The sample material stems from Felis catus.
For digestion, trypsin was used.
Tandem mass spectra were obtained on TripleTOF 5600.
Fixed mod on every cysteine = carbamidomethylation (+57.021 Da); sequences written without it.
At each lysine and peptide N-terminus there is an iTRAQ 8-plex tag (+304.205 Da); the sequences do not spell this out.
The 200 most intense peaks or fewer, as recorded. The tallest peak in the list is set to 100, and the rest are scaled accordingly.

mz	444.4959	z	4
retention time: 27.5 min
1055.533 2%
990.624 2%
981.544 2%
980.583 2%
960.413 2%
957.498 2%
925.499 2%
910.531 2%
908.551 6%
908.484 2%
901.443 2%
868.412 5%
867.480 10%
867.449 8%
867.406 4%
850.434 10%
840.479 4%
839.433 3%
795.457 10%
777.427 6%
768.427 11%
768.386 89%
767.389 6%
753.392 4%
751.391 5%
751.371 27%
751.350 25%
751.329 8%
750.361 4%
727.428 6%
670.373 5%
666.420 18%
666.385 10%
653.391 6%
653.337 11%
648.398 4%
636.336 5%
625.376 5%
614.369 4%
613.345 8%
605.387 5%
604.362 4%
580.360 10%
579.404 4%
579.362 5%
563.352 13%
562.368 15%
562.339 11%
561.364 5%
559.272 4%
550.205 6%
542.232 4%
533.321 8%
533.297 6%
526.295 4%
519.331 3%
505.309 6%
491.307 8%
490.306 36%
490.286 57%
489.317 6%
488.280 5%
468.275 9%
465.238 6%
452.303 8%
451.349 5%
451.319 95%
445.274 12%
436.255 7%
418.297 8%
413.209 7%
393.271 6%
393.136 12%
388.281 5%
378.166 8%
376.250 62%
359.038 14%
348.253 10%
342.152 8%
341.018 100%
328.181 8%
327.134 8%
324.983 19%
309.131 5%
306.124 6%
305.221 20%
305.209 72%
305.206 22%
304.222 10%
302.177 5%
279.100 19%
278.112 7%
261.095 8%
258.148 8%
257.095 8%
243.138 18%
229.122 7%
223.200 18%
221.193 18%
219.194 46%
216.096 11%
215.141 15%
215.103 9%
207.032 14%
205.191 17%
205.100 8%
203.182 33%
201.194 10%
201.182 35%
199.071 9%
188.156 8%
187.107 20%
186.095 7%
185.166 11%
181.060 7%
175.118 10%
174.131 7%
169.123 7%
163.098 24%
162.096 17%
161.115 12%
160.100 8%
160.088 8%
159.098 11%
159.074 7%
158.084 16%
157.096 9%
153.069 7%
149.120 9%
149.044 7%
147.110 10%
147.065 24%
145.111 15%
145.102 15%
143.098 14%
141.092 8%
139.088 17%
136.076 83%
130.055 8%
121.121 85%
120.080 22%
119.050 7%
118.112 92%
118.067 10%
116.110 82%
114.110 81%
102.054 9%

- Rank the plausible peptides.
  1) ANYDVLESQK 0.99

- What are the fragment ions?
  102.054 is E immonium, 114.110 is reporter, 116.110 is reporter, 118.112 is reporter, 121.121 is reporter, 136.076 is Y immonium, 348.253 is a1, 376.250 is b1, 378.166 is internal YDV, 451.319 is y1, 490.286 is b2, 561.364 is y2-H2O, 636.336 is b3-NH3, 648.398 is y3-H2O, 666.420 is y3, 750.361 is b4-H2O, 751.350 is b4-NH3, 768.386 is b4, 777.427 is y4-H2O, 795.457 is y4, 850.434 is b5-NH3, 867.449 is b5, 908.551 is y5

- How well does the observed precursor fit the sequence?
  The theoretical value, m/z 444.5003, yields a relative error of -10.0 ppm.

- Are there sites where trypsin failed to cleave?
  No site was missed.

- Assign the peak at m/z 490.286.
  Ion b2 is the peak at m/z 490.286: the first 2 residues (AN), charge 1+.